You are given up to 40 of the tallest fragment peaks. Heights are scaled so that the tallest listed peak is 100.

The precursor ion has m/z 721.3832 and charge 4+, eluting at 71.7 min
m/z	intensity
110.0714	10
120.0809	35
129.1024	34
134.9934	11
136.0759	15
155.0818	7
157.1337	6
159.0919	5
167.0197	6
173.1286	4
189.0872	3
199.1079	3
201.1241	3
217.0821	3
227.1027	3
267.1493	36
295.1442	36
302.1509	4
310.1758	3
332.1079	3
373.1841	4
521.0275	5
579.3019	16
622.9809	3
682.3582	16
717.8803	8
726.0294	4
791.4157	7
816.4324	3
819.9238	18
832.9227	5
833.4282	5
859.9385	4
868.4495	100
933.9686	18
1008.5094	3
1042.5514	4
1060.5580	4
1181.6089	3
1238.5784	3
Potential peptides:
  SEDLLKEHYVDLKDRPFFAGLVKY (tentative)
Neutral mass: 2881.504 Da
Fragment matches:
  310.18 y2
  217.08 b2
  332.11 b3
  189.09 a2
  110.07 imm(H)
  120.08 imm(F)
  136.08 imm(Y)

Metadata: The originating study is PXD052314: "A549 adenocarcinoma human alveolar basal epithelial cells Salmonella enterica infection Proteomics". Organisms in this study: Escherichia coli and Homo sapiens. The sample: strain: A549; material: cells. These peptides were analyzed without prior protease digestion. The instrument in this experiment was Orbitrap Exploris 480; ions were fragmented by HCD.